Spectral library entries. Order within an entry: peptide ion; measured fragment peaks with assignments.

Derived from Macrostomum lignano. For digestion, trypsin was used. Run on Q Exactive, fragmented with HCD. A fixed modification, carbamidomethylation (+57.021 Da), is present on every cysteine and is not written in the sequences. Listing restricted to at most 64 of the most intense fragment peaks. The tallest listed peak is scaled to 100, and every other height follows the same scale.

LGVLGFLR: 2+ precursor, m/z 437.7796
605.378   100.0 <y5+>
492.293   91.5 <y4+>
761.468   73.1 <y7+>
270.181   31.4 <b3+>
175.119   31.1 <y1+>
171.113   29.2 <b2+>
133.086   18.9
704.446   15.9 <y6+>
120.081   15.2 <immonium F>
185.165   14.4 <internal-VL-CO>
225.160   11.0
271.176   9.1 <y2-NH3+>
435.272   8.8 <y3+>
318.181   8.3 <internal-LGF>
143.118   8.1 <a2+>
123.081   6.1
129.102   5.8 <internal-GV-CO>
475.267   5.7 <y4-NH3+>
110.072   5.6
158.093   5.6 <y1-NH3+>
747.422   5.5
588.351   5.1 <y5-NH3+>
161.081   4.5
136.076   4.0
418.244   3.9 <y3-NH3+>
104.108   3.9
177.112   3.7
303.372   2.9
327.204   2.3 <internal-GVLG>
205.097   2.3 <internal-GF>
355.271   2.1
184.073   2.1
213.160   2.1 <internal-VL>
137.060   1.9
178.054   1.9
101.061   1.8
113.060   1.8
115.076   1.8
111.045   1.7
155.071   1.7
288.203   1.7 <y2+>
233.165   1.6
239.149   1.6
102.068   1.4
169.086   1.4
111.081   1.4
112.088   1.3 <immonium R-NH3>
457.255   1.3
744.440   1.3 <y7-NH3+>
155.107   1.2
134.993   1.2
195.123   1.2
157.097   1.2 <internal-GV>
417.251   1.2 <internal-VLGF>
101.072   1.2
225.113   1.2
157.108   1.1 <y1-H2O+>
121.102   1.1
701.371   1.1
375.203   1.1
115.087   1.1
104.054   1.1
182.949   1.1
116.071   1.1
Certainty: 0.99

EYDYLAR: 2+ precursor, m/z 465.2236
120.081   100.0
191.118   59.8
136.076   45.7 <immonium Y>
247.108   28.8
710.336   22.7
359.240   22.4 <y3+>
637.331   20.2 <y5+>
246.156   19.7 <y2+>
185.129   19.3
522.304   17.1 <y4+>
175.119   16.1 <y1+>
209.246   13.7
265.119   12.9 <a2+>
219.113   12.7
294.181   11.7
157.134   11.0
129.103   9.3
147.113   9.1
639.299   9.0
251.103   8.4
275.103   7.8 <b2-H2O+>
395.229   7.4
229.129   5.9 <y2-NH3+>
524.272   5.6
187.072   5.3
645.359   4.6
744.427   4.2
279.098   4.1
399.150   4.1
102.055   3.8 <a1+>
130.087   3.7
281.150   3.7
417.159   3.6
202.086   3.5
390.129   3.4 <b3-H2O+>
316.113   3.4
506.261   3.4
143.118   3.4
342.215   3.3 <y3-NH3+>
209.228   3.0
182.082   2.9
328.115   2.8
857.406   2.6
171.113   2.4
245.077   2.3
392.183   2.3 <internal-DYL>
815.464   2.3
239.176   2.2
257.125   2.2
209.257   2.2
276.171   2.2
103.055   2.1
153.066   2.0
346.125   2.0
107.050   2.0
158.093   2.0 <y1-NH3+>
574.323   2.0
221.129   1.9
619.321   1.9 <y5-H2O+>
213.087   1.9
231.098   1.7
114.067   1.1
276.155   1.1
220.097   1.1
Certainty: 0.99

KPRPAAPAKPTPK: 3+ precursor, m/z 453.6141
209.615   100.0
129.103   34.0 <y1-H2O+>
244.166   29.5 <y2+>
789.473   16.5 <b8+>
621.384   13.1 <b6+>
209.604   11.5
226.155   6.4 <b2+>
369.730   6.0 <y7++>
175.119   5.5
424.256   5.4 <y4-H2O+>
615.870   5.1 <y12++>
169.097   4.6
493.289   4.6 <internal-PRPAA>
442.599   4.2
147.113   4.2 <y1+>
517.031   4.1
110.072   4.1
1040.408   3.9
141.102   3.8
253.958   3.5
172.160   3.5
Certainty: 0.99

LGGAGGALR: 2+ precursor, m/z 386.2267
129.102   100.0
658.362   98.5 <y8+>
178.053   97.5
143.118   85.3 <a2+>
175.119   66.7 <y1+>
110.072   47.7
136.076   44.8
473.283   44.6 <y5+>
601.340   42.7 <y7+>
171.113   41.5 <b2+>
210.025   40.6
110.084   36.7
244.165   35.1
160.043   33.8
221.128   27.1
115.021   26.5
101.071   26.0
228.134   24.6 <b3+>
120.081   23.3
197.128   22.3
181.097   20.1
147.113   19.9
158.092   18.0 <y1-NH3+>
130.086   15.5
262.152   15.4
271.176   14.3 <y2-NH3+>
242.186   12.7
112.087   12.4 <immonium R-NH3>
103.022   12.1
109.076   11.9
129.066   11.6
144.048   11.5
488.246   11.0
523.299   10.7
416.261   10.1 <y4+>
258.090   10.1
115.087   10.0
544.320   9.8 <y6+>
176.020   9.6
133.043   9.4
173.128   9.2
141.102   8.4
288.202   8.4 <y2+>
295.185   8.4
261.155   8.4
186.087   8.3 <internal-GGA>
494.271   8.1
131.081   7.9
143.016   7.9
104.017   7.9
102.055   7.8
204.134   7.8
187.144   7.7
183.113   7.7
501.247   7.7
167.093   7.5
134.027   7.3
345.212   7.2
343.209   7.2
141.066   7.1
289.161   7.1
118.999   7.0
201.123   6.9
199.108   6.8
Certainty: 0.99

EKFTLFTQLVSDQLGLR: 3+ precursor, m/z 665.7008
120.081   100.0 <immonium F>
359.112   96.7
178.053   95.3
788.425   93.9 <y7+>
210.025   61.1
887.492   46.9 <y8+>
129.102   29.4
586.365   28.0 <y5+>
133.086   25.0
265.188   21.5
101.071   20.3 <immonium Q>
345.224   20.1 <y3+>
175.119   19.8 <y1+>
230.113   16.7 <internal-TQ>
1000.574   16.3 <y9+>
701.395   15.4 <y6+>
240.134   14.3 <b2-H2O+>
458.309   13.7 <y4+>
176.020   13.2
160.042   12.6
194.030   12.5
136.076   12.3
226.180   11.8
119.086   10.5
243.206   10.1
202.082   9.9
249.123   9.8 <internal-FT>
102.055   9.6 <a1+>
228.134   9.2
145.049   9.2
516.288   8.8
995.513   8.5 <b8+>
212.102   8.3 <internal-TQ-H2O>
185.164   8.2
595.282   8.1
115.087   7.1
766.413   7.0 <b6+>
183.149   6.7
159.092   4.7
211.144   4.7
110.071   4.7
134.993   4.6
Certainty: 0.99